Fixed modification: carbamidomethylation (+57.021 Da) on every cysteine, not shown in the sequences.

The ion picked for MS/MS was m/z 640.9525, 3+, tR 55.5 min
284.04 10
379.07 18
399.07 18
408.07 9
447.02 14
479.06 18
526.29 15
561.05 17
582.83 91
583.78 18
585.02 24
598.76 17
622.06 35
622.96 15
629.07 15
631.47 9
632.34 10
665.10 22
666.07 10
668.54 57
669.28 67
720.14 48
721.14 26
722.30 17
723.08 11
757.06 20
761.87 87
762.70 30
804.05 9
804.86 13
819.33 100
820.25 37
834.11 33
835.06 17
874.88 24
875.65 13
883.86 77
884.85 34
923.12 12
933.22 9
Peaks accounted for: 408.07 y3, 479.06 y4, 665.10 y5, 923.12 y7, 526.29 y8^2+, 582.83 y9^2+, 669.28 y11^2+, 761.87 y12^2+, 819.33 y13^2+, 883.86 y14^2+, 622.06 y15^3+, 284.04 b3, 399.07 b4, 585.02 b5, 757.06 b7, 629.07 b11^2+, 874.88 y14-H2O^2+, 666.07 y5 isotope
Candidate sequences:
1. GPEDWGDLKEEWATCK (prob. 99%)
Modifications: only the fixed ones; Elemental formula: C84H121N21O29S; Calculated mass: 1919.8360 Da; Mass error: -0.2 ppm; Bond coverage: 11 of 15; Order not shown by the fragments: G6-D7, T14-K16

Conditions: The protease used was trypsin. Ions fragmented via CID. MS2 resolution: low (0.5 m/z tolerance).